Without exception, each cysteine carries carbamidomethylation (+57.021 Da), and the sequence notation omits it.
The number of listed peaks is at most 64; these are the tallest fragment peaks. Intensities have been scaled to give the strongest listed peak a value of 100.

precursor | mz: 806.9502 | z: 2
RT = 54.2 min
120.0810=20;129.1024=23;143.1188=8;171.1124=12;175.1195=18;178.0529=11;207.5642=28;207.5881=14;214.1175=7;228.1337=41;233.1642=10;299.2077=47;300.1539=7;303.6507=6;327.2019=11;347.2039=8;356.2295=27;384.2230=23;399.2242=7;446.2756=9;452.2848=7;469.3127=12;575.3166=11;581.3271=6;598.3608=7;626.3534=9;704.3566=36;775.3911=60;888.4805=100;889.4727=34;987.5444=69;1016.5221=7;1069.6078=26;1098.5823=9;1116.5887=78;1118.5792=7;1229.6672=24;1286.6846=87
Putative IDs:
- LGGVGLEVLAEEVATR (99%)
Elemental formula: C70H121N19O24
Explained intensity: 76%
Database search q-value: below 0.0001
Source protein: Glutamate synthase (NADPH/NADH) large chain (RAM_11740, A0A9R0NUF9)
Protein positions: 771-786
Organism: Amycolatopsis mediterranei
Neutral mass: 1611.886 Da
Assignments: [(175.1195, "y(1)"), (347.2039, "y(3)"), (446.2756, "y(4)"), (575.3166, "y(5)"), (704.3566, "y(6)"), (775.3911, "y(7)"), (888.4805, "y(8)"), (987.5444, "y(9)"), (1116.5887, "y(10)"), (1229.6672, "y(11)"), (1286.6846, "y(12)"), (171.1124, "b(2)"), (228.1337, "b(3)"), (327.2019, "b(4)"), (384.2230, "b(5)"), (626.3534, "b(7)"), (1098.5823, "y(10)-H2O"), (143.1188, "a(2)"), (299.2077, "a(4)"), (356.2295, "a(5)"), (214.1175, "int GGV"), (300.1539, "int GLE"), (399.2242, "int VGLE")]

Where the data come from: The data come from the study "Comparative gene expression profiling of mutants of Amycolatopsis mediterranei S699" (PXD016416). The origin of the sample is Amycolatopsis mediterranei S699. Conditions of this sample: material: cells. Peptides were generated by digestion with trypsin. These spectra were measured on Q Exactive.